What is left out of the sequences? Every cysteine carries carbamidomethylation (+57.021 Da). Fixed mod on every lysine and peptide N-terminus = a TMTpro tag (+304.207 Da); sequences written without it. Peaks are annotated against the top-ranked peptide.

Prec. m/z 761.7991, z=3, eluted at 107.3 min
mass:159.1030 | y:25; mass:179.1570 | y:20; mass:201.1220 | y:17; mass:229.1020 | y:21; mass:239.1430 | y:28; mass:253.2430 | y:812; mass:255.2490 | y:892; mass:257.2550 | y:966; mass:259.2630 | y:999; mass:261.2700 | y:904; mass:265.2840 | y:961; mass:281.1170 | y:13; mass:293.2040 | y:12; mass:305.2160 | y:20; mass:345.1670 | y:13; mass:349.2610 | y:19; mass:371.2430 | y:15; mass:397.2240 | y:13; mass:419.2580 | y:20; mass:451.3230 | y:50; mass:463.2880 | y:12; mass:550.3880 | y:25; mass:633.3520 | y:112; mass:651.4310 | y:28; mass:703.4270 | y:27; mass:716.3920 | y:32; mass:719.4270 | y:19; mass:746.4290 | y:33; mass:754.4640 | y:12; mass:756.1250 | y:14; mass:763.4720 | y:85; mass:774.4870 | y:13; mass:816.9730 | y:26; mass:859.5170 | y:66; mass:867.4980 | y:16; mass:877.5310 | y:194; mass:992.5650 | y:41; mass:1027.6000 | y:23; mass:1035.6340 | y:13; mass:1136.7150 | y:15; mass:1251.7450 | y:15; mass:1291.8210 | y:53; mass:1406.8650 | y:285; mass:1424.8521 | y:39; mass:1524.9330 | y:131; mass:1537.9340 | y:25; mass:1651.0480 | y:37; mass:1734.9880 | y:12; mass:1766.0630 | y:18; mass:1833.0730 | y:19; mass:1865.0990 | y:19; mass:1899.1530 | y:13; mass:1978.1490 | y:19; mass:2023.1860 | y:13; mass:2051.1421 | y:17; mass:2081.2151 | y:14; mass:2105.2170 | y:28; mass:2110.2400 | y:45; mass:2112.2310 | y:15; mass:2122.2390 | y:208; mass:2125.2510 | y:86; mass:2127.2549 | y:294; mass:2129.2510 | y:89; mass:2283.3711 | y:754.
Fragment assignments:
y1 +K 451.3230
y2 +V 550.3880
y3 +T 651.4310
y5 +PE 877.5310
y6 +D 992.5650
y7 +K 1424.8521
y8 +L 1537.9340
y9 +I 1651.0480
y10 +D 1766.0630
y11 +V 1865.0990
b1 +N 419.2580
b3 +VD 633.3520
b4 +I 746.4290
b5 +L 859.5170
b6 +K 1291.8210
b7 +D 1406.8650
b9^2+ +PE 816.9730
b10^2+ +T 867.4980
b11 +V 1833.0730
precursor-NH3^3+ 756.1250
precursor 2283.3711
intact tag 305.2160
Candidate peptides:
#1 NVDILKDPETVK	fairly confident, 90%
Modifications: only the fixed ones
Formula: C84[13C]21H178N18[15N]6O30
Theoretical neutral mass: 2282.3667 Da
Precursor error: +3.8 ppm
Matched intensity: 21%
Cleavages seen: 10 of 11
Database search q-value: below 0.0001
Measured neutral mass: 2282.375 Da

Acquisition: Species: Cricetulus griseus. Enzyme used for proteolysis: trypsin. Instrument used: timsTOF Pro.